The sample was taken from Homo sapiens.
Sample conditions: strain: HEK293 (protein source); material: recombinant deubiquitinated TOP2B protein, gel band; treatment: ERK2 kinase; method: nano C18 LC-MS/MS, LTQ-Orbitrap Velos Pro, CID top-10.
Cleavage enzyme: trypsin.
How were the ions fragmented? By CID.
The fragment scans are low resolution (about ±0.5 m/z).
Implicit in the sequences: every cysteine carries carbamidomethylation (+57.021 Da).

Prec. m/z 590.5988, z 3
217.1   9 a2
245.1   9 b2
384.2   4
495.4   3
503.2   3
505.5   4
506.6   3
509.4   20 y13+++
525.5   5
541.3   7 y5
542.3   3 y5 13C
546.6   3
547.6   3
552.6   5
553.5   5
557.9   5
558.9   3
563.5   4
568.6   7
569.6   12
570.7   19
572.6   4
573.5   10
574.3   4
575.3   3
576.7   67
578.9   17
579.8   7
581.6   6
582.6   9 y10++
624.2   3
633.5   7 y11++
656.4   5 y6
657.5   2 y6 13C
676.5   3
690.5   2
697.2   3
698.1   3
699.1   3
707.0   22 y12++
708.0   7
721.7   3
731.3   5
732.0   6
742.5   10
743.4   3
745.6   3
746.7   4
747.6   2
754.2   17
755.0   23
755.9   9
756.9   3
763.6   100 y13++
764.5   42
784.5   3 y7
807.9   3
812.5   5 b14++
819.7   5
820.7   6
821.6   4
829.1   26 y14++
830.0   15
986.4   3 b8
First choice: IMIM[Oxidation]TDQDQDGSHIK with a sodium ion in place of a proton (+21.982 Da); the site is not settled
Match confidence: 0.90
Other candidates: nothing close